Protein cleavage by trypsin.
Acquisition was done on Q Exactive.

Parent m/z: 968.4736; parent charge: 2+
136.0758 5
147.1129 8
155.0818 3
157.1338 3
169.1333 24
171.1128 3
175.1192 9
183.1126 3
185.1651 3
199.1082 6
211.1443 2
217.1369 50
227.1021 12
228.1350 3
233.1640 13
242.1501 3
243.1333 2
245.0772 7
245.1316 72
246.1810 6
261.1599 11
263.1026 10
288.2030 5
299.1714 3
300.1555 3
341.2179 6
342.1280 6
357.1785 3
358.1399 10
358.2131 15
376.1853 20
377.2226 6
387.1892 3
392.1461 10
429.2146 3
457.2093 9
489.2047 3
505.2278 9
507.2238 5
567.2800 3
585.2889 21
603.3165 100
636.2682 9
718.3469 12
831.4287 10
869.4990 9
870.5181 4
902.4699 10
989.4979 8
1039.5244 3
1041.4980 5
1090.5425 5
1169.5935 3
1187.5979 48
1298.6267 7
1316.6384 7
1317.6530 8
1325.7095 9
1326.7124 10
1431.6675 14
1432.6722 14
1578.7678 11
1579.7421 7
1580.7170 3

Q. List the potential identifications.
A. IMLFDEPTSALDPEMVK (0.99)

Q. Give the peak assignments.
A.
y1: 147.1129
int PT-CO: 171.1128
int PT: 199.1082
a2: 217.1369
int EP: 227.1021
int LF-CO: 233.1640
int DE: 245.0772
b2: 245.1316
y2: 246.1810
int LF: 261.1599
int FD: 263.1026
int ALD: 300.1555
int DEP: 342.1280
int PTSA: 357.1785
b3: 358.2131
int LFD: 376.1853
y3: 377.2226
int SALD: 387.1892
int FDE: 392.1461
int PEMV: 457.2093
int LFDE: 505.2278
int MLFD: 507.2238
int PTSALD: 585.2889
y5: 603.3165
y6: 718.3469
y7: 831.4287
y8: 902.4699
y9: 989.4979
y10: 1090.5425
y11-H2O: 1169.5935
y11: 1187.5979
y12-H2O: 1298.6267
y12: 1316.6384
y12 M+1: 1317.6530
y13: 1431.6675
y13 M+1: 1432.6722